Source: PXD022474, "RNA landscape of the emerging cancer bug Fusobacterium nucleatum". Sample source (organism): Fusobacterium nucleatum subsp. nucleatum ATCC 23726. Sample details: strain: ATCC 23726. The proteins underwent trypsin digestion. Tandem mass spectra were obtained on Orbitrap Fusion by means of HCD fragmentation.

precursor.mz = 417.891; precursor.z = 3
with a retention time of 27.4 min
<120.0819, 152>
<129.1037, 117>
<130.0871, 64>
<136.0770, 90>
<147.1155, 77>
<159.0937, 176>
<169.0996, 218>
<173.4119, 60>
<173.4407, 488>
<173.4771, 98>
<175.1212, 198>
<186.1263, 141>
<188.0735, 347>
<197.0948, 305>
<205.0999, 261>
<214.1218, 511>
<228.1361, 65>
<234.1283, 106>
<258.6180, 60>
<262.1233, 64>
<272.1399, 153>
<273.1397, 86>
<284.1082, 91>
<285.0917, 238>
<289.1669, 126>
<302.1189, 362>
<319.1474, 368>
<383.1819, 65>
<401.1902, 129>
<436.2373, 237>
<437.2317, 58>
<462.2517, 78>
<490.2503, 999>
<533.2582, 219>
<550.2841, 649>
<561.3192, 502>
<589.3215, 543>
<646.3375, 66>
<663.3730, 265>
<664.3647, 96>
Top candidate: RFDAVINFNR (prob. 99%)
Molecular formula: C56H86N18O15; Calculated monoisotopic mass: 1250.6520 Da; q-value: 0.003; Taxon: Fusobacterium nucleatum; Order not fixed by the main ion series: R1-A4
Fragment annotation: 490.2503 is b4, 550.2841 is y4, 589.3215 is b5, 663.3730 is y5, 436.2373 is y3, 533.2582 is y4-NH3, 175.1212 is y1, 272.1399 is y2-NH3, 120.0819 is immonium F, 289.1669 is y2, 462.2517 is a4, 646.3375 is y5-NH3